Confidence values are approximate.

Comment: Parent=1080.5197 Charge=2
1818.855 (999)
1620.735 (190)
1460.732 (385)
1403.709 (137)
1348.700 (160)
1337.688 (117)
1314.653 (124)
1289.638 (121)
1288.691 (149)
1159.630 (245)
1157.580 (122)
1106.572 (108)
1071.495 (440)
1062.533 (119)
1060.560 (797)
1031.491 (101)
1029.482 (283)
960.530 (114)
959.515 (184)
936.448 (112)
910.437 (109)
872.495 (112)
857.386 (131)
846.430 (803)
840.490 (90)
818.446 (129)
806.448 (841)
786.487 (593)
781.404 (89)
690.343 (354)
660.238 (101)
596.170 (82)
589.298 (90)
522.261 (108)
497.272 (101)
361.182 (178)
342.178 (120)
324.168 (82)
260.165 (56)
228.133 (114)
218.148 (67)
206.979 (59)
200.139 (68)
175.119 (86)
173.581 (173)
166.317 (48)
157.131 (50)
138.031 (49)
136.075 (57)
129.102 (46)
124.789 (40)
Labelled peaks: {"y1": 175.119, "a2": 200.139, "b2": 228.133, "b3-H2O": 324.168, "b3": 342.178, "y3": 361.182, "b5-H2O": 522.261, "y5": 589.298, "y6": 690.343, "y8": 846.430, "y9": 959.515, "y10": 1060.560, "parent-H2O++": 1071.495, "y11": 1159.630, "y12": 1288.691, "y13": 1403.709, "y14": 1460.732, "y15": 1620.735, "y17": 1818.855}
Best hit: QVNPTC(cam)GDEVTLGVTLDGER (confidence 99%)
Modifications: carbamidomethylation on C6
Molecular formula: C88H146N26O35S
Precursor error: +3.9 ppm
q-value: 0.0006
Neutral mass: 2159.025 Da
Specificity: one end was not made by the enzyme

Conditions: Species sampled: Schaalia odontolytica. The study asks how association with the ultrasmall epibiont Saccharibacteria (TM7) changes its host bacterium Schaalia odontolytica XH001 and its ability to induce periodontal inflammation. Cell wall proteomes of XH001 cultures with and without the TM7 epibiont (5 biological replicates each) were compared by nanoLC-MS/MS. Cleaved with trypsin. Instrument used: Orbitrap Fusion.